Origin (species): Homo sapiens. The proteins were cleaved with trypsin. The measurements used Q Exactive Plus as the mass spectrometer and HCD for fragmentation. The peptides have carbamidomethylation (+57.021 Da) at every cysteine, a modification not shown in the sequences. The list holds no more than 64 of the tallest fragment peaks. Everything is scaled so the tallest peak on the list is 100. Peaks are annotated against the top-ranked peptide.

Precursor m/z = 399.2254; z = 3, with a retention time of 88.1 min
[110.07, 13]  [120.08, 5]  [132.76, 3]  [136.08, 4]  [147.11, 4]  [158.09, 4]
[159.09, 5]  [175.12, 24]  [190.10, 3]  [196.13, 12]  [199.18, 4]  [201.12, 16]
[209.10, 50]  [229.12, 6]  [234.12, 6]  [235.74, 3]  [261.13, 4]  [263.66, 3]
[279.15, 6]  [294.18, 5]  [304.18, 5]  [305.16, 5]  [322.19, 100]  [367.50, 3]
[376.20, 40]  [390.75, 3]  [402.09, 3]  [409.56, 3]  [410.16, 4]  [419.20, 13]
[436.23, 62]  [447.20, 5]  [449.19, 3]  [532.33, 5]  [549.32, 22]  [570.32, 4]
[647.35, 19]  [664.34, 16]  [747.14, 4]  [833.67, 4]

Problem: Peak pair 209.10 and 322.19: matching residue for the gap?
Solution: Observed 113.09, residue mass 113.08, matched to leucine or isoleucine (L/I).

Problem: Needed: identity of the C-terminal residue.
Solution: Arginine, R.

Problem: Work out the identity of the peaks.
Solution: 175.12 [y_1 +R] | 436.23 [y_3 +NF] | 549.32 [y_4 +I] | 664.34 [y_5 +D] | 209.10 [b_2 +AH] | 322.19 [b_3 +L] | 532.33 [b_5 +PL] | 647.35 [b_6 +D] | 158.09 [y_1-NH3] | 305.16 [y_2-NH3] | 419.20 [y_3-NH3] | 304.18 [b_3-H2O] | 201.12 [internal-LD-CO] | 229.12 [internal-LD] | 110.07 [immonium H] | 120.08 [immonium F]

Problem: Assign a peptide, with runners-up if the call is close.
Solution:
1. AHLPLDINFR (99%)

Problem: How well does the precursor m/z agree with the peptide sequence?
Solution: m/z calculated: 399.2243. Resulting error: +2.9 ppm.

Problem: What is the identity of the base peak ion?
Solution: The peak at m/z 322.19 is assigned to b_3, which represents the first 3 residues (AHL), charge 1+.